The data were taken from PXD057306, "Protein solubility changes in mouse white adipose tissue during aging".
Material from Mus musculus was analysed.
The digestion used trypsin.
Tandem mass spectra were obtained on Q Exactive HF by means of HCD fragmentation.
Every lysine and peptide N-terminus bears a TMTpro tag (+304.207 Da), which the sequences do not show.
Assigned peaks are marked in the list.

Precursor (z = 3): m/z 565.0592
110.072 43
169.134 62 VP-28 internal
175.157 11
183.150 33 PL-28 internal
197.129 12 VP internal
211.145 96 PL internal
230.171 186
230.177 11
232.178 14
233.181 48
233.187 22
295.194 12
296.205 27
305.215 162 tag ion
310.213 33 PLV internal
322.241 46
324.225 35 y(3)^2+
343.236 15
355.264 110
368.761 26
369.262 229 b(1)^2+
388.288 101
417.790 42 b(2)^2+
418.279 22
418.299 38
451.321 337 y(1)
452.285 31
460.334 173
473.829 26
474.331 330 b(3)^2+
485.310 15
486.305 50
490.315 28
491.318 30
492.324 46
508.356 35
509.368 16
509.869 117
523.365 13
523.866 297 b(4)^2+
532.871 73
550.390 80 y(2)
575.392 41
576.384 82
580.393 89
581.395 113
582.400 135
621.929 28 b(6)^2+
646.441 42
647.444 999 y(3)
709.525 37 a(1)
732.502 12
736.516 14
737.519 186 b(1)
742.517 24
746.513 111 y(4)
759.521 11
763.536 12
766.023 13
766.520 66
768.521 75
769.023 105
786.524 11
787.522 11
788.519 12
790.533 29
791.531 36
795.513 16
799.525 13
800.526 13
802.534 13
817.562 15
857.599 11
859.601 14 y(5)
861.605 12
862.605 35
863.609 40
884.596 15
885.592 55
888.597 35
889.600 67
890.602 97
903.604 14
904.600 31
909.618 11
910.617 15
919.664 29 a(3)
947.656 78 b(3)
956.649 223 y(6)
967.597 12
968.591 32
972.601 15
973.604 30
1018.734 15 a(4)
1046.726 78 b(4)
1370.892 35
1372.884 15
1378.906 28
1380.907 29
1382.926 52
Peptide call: KPLVPVK 0.99
Chemical formula: C62[13C]21H144N12[15N]6O17
Explained intensity: 54%
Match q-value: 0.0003